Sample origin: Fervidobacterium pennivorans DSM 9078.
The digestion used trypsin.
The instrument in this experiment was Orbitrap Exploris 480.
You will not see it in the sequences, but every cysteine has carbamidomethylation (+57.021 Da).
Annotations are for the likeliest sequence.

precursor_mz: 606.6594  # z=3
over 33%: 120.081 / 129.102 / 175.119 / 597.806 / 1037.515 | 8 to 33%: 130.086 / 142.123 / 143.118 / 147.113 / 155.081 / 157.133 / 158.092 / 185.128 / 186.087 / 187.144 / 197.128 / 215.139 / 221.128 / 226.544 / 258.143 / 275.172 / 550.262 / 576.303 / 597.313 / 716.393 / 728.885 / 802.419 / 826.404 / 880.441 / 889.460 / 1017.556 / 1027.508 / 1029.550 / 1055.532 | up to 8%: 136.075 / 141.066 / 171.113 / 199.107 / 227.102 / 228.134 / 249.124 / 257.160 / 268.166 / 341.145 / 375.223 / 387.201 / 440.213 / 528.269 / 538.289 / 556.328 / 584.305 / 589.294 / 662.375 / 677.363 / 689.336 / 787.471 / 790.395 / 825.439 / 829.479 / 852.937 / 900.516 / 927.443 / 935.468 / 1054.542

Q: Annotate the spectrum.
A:
147.113  y1 +K
275.172  y2 +Q
790.395  y7
889.460  y8 +V
1017.556  y9 +K
728.885  y13^2
802.419  y14^2 +F
852.937  y15^2 +T
215.139  b2 +IT
129.102  y1-H2O
130.086  y1-NH3
257.160  y2-H2O
258.143  y2-NH3
197.128  b2-H2O
187.144  a2
341.145  PEN internal
440.213  PENV internal
120.081  F immonium

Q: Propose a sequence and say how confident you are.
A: {"ITFPENVKVDDSVVQK": "almost certain"}
Looks chimeric with: ALEAINAGVDLK/2 at m/z 607.34, with b2 185.128, y3 375.223, y7 716.393, y8 829.479, y9 900.516, y10 1029.550